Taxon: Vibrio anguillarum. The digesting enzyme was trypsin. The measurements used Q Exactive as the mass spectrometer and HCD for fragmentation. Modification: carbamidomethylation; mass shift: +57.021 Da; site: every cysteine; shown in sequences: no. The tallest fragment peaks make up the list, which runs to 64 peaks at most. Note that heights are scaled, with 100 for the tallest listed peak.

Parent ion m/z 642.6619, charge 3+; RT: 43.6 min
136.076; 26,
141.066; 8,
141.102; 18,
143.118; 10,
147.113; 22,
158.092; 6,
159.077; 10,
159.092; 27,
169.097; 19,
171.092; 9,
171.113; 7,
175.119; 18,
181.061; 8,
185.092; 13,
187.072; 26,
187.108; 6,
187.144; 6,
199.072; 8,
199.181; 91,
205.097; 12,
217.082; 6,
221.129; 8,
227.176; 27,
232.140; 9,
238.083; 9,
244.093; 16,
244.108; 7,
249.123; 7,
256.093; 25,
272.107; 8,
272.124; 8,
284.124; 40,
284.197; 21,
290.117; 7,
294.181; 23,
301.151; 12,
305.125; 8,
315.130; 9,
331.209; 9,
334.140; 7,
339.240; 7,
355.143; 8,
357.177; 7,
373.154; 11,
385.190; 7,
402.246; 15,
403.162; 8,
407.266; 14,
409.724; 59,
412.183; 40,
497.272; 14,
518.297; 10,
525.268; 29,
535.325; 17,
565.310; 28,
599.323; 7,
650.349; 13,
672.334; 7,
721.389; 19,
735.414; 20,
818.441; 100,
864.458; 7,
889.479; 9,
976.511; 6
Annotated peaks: 147.113 [y1], 294.181 [y2], 407.266 [y3], 535.325 [y4], 650.349 [y5], 721.389 [y6], 818.441 [y7], 409.724 [y7(2+)], 889.479 [y8], 976.511 [y9], 227.176 [b2], 284.197 [b3], 518.297 [y4-17], 599.323 [b6-18], 199.181 [a2], 141.066 [SA-18 internal], 141.102 [AP-28 internal], 143.118 [IG-28 internal], 159.077 [SA internal], 169.097 [AP internal], 171.113 [IG internal], 187.072 [GE internal], 199.072 [ES-18 internal], 205.097 [FG internal], 217.082 [ES internal], 221.129 [TF-28 internal], 244.093 [DQ internal], 249.123 [TF internal], 272.107 [GMT-18 internal], 284.124 [PAD internal], 290.117 [GMT internal], 315.130 [ADQ internal], 334.140 [MTT internal], 357.177 [DQL internal], 412.183 [PADQ internal], 525.268 [PADQL internal], 672.334 [PADQLF internal]
Likeliest peptide: IIGMTTFGESAPADQLFK, 99%
Modified residues: none
Precursor error: +1.8 ppm
Matched intensity: 69%
Measured neutral mass: 1924.964 Da
Probable second peptide in the scan: DKDLLTEGWEGIYAVGR (3+, m/z 641.33): 175.119 [y1], 232.140 [y2], 331.209 [y3], 402.246 [y4], 565.310 [y5], 735.414 [y7], 864.458 [y8]